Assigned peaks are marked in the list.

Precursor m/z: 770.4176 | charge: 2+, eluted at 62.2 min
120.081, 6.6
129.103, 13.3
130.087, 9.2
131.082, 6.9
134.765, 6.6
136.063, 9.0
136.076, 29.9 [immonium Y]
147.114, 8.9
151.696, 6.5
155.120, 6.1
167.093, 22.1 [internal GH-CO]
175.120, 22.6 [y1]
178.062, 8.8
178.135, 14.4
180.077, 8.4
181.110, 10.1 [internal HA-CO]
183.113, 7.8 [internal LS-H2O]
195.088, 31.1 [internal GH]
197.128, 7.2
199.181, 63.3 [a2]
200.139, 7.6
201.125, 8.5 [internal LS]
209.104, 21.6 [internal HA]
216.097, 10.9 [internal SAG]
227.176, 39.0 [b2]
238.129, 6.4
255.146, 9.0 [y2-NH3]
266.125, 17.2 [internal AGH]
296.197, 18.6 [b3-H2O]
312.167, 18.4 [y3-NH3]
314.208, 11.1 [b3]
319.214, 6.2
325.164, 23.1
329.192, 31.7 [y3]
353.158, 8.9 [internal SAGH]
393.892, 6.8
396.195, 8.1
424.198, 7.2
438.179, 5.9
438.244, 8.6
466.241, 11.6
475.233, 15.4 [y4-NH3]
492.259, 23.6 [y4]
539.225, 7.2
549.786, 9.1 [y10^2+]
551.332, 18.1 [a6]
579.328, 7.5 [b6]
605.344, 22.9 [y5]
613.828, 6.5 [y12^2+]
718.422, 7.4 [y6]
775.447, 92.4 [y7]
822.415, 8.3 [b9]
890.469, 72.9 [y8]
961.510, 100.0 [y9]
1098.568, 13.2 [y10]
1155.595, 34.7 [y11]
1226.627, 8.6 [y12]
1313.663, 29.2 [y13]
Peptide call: LLSAGHAN(+0.98)GILYGPR
Confidence in the match: very strong
Formula: C69H110N20O20
Calculated monoisotopic mass: 1538.8205 Da
Mass error: +0.1 ppm
Explained intensity: 80%
Cleavages seen: 12 of 14
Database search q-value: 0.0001
Source protein: Lipoprotein (PMI2886, B4EZI8)
Location: 195-209

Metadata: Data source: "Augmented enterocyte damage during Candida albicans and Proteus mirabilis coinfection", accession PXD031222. Species in the dataset: Candida albicans and Proteus mirabilis HI4320. Sample conditions: strain: HI4320; medium: KBM cell culture medium; treatment: none (unconditioned medium); time: 5 h. Proteolysis: trypsin. Instrument: Q Exactive HF.